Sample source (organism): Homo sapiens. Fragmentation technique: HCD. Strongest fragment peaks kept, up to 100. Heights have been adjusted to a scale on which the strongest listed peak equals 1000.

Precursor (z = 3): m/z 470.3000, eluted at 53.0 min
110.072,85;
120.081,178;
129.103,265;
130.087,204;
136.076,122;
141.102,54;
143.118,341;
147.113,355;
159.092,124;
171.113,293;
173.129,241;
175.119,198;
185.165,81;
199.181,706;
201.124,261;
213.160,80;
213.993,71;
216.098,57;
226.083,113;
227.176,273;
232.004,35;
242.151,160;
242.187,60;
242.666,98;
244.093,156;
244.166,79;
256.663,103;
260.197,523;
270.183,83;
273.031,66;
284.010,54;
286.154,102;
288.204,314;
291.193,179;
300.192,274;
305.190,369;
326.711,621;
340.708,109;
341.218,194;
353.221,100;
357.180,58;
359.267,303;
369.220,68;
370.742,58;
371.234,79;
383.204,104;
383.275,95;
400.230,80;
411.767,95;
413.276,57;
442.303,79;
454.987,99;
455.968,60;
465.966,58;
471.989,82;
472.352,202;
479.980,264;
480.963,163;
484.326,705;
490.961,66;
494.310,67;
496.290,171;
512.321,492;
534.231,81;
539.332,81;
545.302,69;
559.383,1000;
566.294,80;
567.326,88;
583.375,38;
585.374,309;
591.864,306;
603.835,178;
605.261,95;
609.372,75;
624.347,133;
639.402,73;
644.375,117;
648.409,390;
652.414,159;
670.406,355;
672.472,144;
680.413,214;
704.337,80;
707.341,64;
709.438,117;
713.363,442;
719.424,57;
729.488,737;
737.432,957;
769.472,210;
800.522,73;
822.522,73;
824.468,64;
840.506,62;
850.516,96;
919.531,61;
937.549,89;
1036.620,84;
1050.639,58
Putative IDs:
- LLREPAGLSLVLK (prob. 90%)
Modifications: none; Formula: C65H117N17O17; Monoisotopic mass: 1407.8813 Da; Mass error: -2.2 ppm; Explained intensity: 63%; Species: Homo sapiens; Measured neutral mass: 1407.878 Da; Order not shown by the fragments: none
Peak assignments:
129.103 → y1-H2O
130.087 → y1-NH3
143.118 → internal GL-CO
147.113 → y1
171.113 → internal GL
173.129 → internal LS-CO
185.165 → internal LV-CO
199.181 → a2
201.124 → internal LS
213.160 → internal LV
227.176 → b2
242.151 → internal AGL
242.187 → y2-H2O
256.663 → b4 2+
260.197 → y2
286.154 → internal RE
300.192 → internal SLV
305.190 → b5 2+
340.708 → b6 2+
359.267 → y3
369.220 → b7 2+
383.204 → internal REP
383.275 → b3
413.276 → internal LSLV
472.352 → y4
484.326 → a4
494.310 → b4-H2O
496.290 → internal LREP
512.321 → b4
559.383 → y5
591.864 → y11 2+
609.372 → b5
639.402 → y12-H2O 2+
648.409 → y12 2+
652.414 → a6
672.472 → y6
680.413 → b6
709.438 → a7
719.424 → b7-H2O
729.488 → y7
737.432 → b7
800.522 → y8
822.522 → a8
850.516 → b8
919.531 → b9-H2O
937.549 → b9
1050.639 → b10